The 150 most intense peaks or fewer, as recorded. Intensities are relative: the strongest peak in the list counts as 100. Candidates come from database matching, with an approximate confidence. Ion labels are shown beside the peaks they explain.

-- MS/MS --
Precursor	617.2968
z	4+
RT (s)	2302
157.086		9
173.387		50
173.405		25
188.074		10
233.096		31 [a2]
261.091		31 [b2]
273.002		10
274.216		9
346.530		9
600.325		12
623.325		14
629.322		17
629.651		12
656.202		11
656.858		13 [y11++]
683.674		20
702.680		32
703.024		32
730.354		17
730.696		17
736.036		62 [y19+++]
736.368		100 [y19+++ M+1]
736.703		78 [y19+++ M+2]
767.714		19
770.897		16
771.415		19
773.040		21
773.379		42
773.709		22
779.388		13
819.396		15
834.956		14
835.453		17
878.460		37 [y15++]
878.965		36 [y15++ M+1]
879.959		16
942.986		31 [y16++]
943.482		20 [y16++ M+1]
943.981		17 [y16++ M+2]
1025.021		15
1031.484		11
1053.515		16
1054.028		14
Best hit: METGYESQLDHLDREIATMVK - probable
PTMs: none
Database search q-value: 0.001
Peptide ends: one end was not made by the enzyme
Order taken from the database: M1-E2, T3-Y5, S7-D10, H11-K21

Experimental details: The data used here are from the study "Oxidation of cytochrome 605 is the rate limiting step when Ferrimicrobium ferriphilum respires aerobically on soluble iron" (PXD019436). organism=Ferrimicrobium acidiphilum DSM 19497. Experimental condition: run type: fraction series; strain: DSM 19497; material: cells; fraction: basic reverse phase fraction 09. Digestion of the proteins employed trypsin. For these measurements the instrument was Orbitrap Fusion and fragmentation was done by HCD.